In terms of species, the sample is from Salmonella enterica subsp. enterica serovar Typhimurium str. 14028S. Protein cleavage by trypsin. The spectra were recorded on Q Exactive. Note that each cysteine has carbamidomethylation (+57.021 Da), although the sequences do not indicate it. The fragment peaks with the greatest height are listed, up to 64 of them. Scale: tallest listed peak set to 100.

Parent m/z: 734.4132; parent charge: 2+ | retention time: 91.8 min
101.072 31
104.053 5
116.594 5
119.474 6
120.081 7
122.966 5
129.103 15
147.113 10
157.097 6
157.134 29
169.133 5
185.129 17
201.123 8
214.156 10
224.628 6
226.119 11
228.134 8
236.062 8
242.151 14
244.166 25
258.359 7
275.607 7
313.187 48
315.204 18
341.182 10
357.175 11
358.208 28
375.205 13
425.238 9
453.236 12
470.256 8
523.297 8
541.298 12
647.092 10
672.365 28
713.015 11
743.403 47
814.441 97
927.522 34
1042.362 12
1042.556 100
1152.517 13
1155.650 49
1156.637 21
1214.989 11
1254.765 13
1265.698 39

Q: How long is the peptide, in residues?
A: A total of 14 residues.

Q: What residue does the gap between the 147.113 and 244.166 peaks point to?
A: The match is proline (P): gap 97.053, residue mass 97.053.

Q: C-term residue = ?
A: K = lysine.

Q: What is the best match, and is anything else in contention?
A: ALQLDIAASNINPK (99%)

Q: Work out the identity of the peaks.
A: y1 = 147.113, y2 = 244.166, y3 = 358.208, y6 = 672.365, y7 = 743.403, y8 = 814.441, y9 = 927.522, y10 = 1042.556, b2 = 185.129, b3 = 313.187, b5 = 541.298, y1-H2O = 129.103, y3-NH3 = 341.182, a2 = 157.134, int LQ-CO = 214.156, int NI = 228.134, int LQ = 242.151, int QLD = 357.175, imm Q = 101.072

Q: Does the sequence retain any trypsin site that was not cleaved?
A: No missed cleavages.

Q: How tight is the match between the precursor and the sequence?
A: m/z calculated: 734.4119. Resulting error: +1.7 ppm.

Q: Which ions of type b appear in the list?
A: b2, b3 and b5.